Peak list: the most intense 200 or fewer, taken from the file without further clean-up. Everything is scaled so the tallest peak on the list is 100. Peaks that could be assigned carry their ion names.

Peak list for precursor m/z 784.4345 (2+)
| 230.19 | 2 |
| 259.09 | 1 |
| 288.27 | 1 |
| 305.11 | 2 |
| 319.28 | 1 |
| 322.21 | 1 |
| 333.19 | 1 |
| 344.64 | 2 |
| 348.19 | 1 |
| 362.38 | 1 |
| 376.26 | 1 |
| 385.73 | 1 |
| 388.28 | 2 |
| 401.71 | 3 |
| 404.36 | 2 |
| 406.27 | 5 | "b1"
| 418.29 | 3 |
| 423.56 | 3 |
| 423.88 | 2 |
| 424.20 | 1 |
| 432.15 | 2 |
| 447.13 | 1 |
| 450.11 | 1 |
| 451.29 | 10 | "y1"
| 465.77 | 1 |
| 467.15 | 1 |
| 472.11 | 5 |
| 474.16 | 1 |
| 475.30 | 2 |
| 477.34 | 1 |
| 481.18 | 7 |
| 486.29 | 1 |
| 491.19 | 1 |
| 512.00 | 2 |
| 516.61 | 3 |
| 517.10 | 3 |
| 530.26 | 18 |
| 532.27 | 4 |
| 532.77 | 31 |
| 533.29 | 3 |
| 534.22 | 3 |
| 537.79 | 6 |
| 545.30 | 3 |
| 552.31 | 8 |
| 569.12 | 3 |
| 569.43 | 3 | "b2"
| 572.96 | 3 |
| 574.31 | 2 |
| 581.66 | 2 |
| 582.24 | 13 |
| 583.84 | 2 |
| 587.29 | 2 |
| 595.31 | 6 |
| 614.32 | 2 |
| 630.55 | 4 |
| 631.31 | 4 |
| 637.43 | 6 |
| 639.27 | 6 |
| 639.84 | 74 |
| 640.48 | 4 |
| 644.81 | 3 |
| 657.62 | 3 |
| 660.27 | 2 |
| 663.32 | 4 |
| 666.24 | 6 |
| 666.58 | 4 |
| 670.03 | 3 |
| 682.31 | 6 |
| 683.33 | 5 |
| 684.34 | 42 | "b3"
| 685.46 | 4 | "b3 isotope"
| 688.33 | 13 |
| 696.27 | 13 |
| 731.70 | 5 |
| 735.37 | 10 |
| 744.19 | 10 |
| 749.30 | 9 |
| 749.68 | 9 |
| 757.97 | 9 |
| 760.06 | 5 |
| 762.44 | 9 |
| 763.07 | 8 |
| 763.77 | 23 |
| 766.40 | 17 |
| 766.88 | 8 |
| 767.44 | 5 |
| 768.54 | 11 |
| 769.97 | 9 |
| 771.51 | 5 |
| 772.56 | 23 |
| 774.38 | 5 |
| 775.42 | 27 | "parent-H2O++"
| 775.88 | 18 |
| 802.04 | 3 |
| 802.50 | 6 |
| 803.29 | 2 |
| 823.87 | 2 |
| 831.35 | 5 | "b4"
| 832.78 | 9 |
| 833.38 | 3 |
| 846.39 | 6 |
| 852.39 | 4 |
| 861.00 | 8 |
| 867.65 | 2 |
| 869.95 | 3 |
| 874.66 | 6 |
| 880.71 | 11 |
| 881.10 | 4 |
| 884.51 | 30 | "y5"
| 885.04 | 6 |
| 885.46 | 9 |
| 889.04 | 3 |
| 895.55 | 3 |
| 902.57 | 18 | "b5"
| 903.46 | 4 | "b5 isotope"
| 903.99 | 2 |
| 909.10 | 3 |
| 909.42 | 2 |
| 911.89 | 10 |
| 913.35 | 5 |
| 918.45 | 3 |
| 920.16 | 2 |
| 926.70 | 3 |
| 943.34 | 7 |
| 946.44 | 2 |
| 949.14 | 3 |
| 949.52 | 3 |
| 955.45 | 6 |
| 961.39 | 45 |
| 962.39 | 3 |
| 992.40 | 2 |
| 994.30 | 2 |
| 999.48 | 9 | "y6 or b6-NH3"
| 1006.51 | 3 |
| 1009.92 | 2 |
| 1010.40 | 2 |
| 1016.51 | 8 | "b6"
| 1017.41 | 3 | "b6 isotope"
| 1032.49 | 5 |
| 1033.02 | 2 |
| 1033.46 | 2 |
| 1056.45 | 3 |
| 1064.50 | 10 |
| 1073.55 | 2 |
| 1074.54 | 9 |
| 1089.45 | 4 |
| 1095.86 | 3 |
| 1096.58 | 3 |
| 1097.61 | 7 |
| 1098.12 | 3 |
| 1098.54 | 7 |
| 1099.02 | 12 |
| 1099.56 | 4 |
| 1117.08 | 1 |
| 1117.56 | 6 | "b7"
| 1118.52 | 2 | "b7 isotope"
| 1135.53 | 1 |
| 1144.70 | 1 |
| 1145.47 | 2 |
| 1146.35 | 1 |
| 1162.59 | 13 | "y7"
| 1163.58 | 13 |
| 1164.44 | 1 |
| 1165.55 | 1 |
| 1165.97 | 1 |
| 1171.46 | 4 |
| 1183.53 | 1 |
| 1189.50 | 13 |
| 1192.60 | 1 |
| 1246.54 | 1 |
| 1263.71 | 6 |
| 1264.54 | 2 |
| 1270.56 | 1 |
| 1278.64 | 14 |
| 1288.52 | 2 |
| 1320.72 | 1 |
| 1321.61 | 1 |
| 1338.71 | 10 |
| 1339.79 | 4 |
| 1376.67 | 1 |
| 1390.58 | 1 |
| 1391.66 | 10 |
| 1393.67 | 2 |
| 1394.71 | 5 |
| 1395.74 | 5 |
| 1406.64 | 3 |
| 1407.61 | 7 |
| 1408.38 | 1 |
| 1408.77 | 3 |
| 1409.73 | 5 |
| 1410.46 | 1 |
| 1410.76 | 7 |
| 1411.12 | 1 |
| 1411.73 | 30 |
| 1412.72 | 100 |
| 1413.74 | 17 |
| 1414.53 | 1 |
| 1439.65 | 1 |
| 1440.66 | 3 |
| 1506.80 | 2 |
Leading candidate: [TMTpro]-TYDFANTK[TMTpro] - firm
Mods: a TMTpro tag on the N-terminus and a TMTpro tag on K8 | Molecular formula: C59[13C]14H112N12[15N]4O21 | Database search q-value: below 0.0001 | Source protein: Alpha-1,2-mannosidase (KY5_6162c, A0A291QH95) | Residues: 172-179 | Taxon: Streptomyces formicae

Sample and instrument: The sample was taken from Streptomyces formicae. Conditions of this sample: material: whole-cell biomass; medium: SFM agar; time: 5 days growth. Enzymatic digestion was performed using trypsin. Acquired on Orbitrap Eclipse with CID. Fragment masses are of low resolution, good to about 0.5 m/z.